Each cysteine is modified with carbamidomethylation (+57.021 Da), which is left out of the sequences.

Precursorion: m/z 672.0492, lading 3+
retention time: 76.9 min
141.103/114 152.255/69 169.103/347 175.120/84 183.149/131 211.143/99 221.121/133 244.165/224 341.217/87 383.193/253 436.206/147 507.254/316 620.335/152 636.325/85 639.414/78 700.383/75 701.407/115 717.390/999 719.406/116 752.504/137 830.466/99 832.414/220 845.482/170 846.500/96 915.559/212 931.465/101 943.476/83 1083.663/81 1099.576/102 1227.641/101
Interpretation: KLVQLGIYPAVDPLASSSR
Confidence in the match: 0.99
Lower-ranked matches: none close
Mods: none; Molecular formula: C91H152N24O27; Intensity explained: 59%; From protein: ATP synthase subunit beta (atpD, Q04HT9); Protein positions: 331-349; Protein's organism: Streptococcus pneumoniae; Measured neutral mass: 2013.126 Da
Fragment assignments: 175.120 y1; 183.149 PL-28 internal; 211.143 PL internal; 341.217 LVQ internal; 383.193 PAVD internal; 507.254 y5; 620.335 y6; 639.414 b6; 717.390 y7; 752.504 b7; 832.414 y8; 915.559 b8; 1083.663 b10; 1099.576 y11

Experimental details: Species in the dataset: Streptococcus pneumoniae TIGR4 and Streptococcus pneumoniae D39. Cleaved with trypsin. Recorded on Q Exactive HF.